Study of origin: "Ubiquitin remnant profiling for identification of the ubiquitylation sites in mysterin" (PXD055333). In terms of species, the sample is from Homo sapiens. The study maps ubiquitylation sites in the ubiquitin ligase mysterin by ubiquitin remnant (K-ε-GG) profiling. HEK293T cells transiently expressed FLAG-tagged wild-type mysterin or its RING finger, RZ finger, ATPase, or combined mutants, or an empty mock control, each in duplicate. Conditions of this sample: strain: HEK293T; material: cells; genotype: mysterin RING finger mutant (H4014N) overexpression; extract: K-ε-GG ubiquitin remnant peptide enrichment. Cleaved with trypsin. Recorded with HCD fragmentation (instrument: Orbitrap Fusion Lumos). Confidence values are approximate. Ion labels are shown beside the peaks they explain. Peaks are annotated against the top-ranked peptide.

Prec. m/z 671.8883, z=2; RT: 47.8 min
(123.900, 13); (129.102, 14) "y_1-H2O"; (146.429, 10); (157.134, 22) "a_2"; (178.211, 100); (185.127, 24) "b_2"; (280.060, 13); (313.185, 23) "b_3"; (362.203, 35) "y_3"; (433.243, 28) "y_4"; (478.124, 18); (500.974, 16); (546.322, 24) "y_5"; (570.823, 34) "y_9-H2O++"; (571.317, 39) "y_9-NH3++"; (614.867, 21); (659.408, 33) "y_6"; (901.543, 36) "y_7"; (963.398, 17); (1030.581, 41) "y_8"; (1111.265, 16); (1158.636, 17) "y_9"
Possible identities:
#1 ALQEK[GG]LLASQK 99%
Elemental formula: C58H103N17O19 | Monoisotopic mass: 1341.7616 Da | Cleavages seen: 7 of 10 | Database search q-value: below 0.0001 | Source protein: Ubiquitin carboxyl-terminal hydrolase 25 (USP25, Q9UHP3) | Protein positions: 711-721 | Residues the ladder does not order: A1-L2, S9-K11